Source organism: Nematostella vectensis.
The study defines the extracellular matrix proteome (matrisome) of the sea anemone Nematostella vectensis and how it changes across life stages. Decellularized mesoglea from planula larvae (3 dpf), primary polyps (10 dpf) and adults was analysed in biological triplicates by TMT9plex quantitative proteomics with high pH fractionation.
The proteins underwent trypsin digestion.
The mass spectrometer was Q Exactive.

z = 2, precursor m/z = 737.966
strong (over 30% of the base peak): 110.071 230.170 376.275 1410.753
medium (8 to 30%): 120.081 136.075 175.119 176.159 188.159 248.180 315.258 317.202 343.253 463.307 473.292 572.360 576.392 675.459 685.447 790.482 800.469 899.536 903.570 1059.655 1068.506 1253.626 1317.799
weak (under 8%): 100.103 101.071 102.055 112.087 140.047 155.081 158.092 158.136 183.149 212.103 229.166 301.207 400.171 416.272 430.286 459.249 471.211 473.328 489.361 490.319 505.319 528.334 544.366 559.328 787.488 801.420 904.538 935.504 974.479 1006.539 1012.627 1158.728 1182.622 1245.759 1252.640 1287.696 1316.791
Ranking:
1) [+229.1629]-SVGVLDVLSK[+229.1629] [0.99]
PTMs: a TMT 6/10/11-plex tag on the N-terminus and a TMT 6/10/11-plex tag on K10; Elemental formula: C61[13C]8H121N13[15N]2O19; Backbone bonds with an ion: 9 of 9; Source protein: Uncharacterized protein (NEMVEDRAFT_v1g248894, A8DVA3); Species: Nematostella vectensis
Annotation: 376.275 (y1 +K[+229.1629]), 463.307 (y2 +S), 576.392 (y3 +L), 675.459 (y4 +V), 790.482 (y5 +D), 903.570 (y6 +L), 1059.655 (y8 +GV), 1158.728 (y9 +V), 317.202 (b1 +[+229.1629]-S), 416.272 (b2 +V), 473.292 (b3 +G), 572.360 (b4 +V), 685.447 (b5 +L), 800.469 (b6 +D), 899.536 (b7 +V), 1012.627 (b8 +L), 544.366 (a4), 230.170 (tag ion)